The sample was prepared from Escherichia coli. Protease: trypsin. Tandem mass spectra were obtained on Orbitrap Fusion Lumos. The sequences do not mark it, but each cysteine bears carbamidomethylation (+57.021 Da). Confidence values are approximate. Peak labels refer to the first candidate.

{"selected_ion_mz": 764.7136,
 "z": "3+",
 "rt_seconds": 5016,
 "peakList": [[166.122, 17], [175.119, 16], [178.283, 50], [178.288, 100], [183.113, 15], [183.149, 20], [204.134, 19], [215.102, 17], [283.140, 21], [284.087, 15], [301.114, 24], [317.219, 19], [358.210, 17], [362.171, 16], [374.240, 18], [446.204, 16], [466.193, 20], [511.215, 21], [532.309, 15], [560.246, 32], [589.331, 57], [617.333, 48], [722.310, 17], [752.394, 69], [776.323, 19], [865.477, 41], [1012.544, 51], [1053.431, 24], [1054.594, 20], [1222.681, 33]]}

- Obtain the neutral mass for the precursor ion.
  Multiplying (m/z − 1.00728) by 3 gives a neutral mass of 2291.119 Da.

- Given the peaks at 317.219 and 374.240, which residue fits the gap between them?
  They sit 57.021 apart, and that matches glycine (G) (residue mass 57.021).

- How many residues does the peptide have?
  23 amino acid residues.

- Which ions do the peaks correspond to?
  204.134 y2 | 317.219 y3 | 374.240 y4 | 532.309 y6 | 589.331 y7 | 752.394 y8 | 865.477 y9 | 1012.544 y10 | 1222.681 y12 | 511.215 b5 | 722.310 b8 | 776.323 b9-17 | 1053.431 b11-17 | 183.113 a2 | 283.140 internal-PGGA | 301.114 internal-ADN | 358.210 internal-PLF | 446.204 internal-AYNP | 560.246 internal-PGGAYN

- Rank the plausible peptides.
  [-17.0265]-QVADNPGGAYNPLFLYGGTGLGK, confident

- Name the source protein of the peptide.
  Chromosomal replication initiator protein DnaA (dnaA, Q8XBZ3), residues 156 to 178.

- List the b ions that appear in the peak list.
  b5 and b8.

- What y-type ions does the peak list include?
  y2, y3, y4, y6, y7, y8, y9, y10 and y12.